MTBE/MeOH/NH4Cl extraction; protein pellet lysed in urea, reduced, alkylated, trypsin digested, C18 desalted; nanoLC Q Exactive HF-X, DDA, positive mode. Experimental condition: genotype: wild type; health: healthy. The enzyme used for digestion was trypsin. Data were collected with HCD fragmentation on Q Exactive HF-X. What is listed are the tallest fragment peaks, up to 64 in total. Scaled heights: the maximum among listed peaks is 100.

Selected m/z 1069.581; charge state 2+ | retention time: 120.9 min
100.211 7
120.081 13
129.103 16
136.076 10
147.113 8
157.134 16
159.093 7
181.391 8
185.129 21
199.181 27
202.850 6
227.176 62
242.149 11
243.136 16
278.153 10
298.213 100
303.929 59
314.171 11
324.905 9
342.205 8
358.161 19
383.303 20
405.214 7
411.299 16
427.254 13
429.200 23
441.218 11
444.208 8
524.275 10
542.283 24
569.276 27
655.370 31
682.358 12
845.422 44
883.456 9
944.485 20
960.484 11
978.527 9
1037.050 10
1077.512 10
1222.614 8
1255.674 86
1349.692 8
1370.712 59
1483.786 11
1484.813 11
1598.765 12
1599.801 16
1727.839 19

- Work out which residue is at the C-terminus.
  Lysine, K.

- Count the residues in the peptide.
  Residue count: 18.

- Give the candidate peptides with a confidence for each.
  LLAIEDIDPTLVYIQYMK - 99%

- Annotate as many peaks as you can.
  147.113 y1 | 278.153 y2 | 441.218 y3 | 569.276 y4 | 682.358 y5 | 845.422 y6 | 944.485 y7 | 1255.674 y10 | 1370.712 y11 | 1483.786 y12 | 1727.839 y14 | 227.176 b2 | 298.213 b3 | 411.299 b4 | 655.370 b6 | 129.103 y1-H2O | 199.181 a2 | 383.303 a4 | 157.134 internal-LA-CO | 185.129 internal-LA | 242.149 internal-IQ | 243.136 internal-IE | 314.171 internal-AIE | 358.161 internal-IED | 405.214 internal-YIQ | 427.254 internal-LAIE | 429.200 internal-AIED | 136.076 immonium Y

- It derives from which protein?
  Cleavage stimulation factor subunit 3 (Cstf3, Q99LI7), residues 366 to 383.